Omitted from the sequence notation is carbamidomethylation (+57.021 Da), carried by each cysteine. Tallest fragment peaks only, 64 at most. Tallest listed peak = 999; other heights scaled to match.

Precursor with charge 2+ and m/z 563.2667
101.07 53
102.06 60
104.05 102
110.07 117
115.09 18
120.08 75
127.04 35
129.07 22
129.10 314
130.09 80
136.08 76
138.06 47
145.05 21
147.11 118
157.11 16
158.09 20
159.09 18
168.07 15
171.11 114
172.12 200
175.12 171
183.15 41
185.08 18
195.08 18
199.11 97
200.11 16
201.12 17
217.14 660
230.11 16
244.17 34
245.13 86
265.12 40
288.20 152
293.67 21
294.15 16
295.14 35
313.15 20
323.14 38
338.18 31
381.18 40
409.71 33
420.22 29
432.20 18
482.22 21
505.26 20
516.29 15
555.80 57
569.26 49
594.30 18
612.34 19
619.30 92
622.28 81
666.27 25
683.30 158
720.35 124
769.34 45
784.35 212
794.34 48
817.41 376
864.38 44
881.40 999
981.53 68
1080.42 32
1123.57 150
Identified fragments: 104.05 [imm M], 129.10 [y_1-H2O], 130.09 [y_1-NH3], 147.11 [y_1], 171.11 [internal PT-CO], 199.11 [internal PT], 217.14 [a_2], 245.13 [b_2], 294.15 [y_2], 295.14 [internal PTN-H2O], 313.15 [internal PTN], 381.18 [y_3], 432.20 [y_8-H2O^2], 482.22 [y_4], 505.26 [y_5-CH4SO], 569.26 [y_5], 619.30 [y_6-CH4SO], 666.27 [y_6-NH3], 683.30 [y_6], 720.35 [y_7-CH4SO], 784.35 [y_7], 817.41 [y_8-CH4SO], 864.38 [y_8-NH3], 881.40 [y_8]
Peptide call: MLPTNSTSM[Oxidation]K
Estimated confidence: confident, 99%
Alternative assignments: none
Modifications: oxidation on M9
Molecular formula: C45H80N12O17S2
Precursor error: -1.5 ppm
Intensity explained: 66%
Bond coverage: 8 of 9
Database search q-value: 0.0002
Protein: Protein kinase, putative (Tb10.70.4100, Q38BR3)
Taxon: Trypanosoma brucei
Neutral mass: 1124.519 Da
Order not shown by the fragments: M1-L2

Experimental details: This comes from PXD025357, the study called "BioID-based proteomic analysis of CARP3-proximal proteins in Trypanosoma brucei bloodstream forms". Taxon: Trypanosoma brucei. Experimental condition: material: cells; time: bloodstream form. The proteins were cleaved with trypsin. The data come from Q Exactive. Where isotope peaks gave a fragment's charge, it was converted to its singly charged m/z.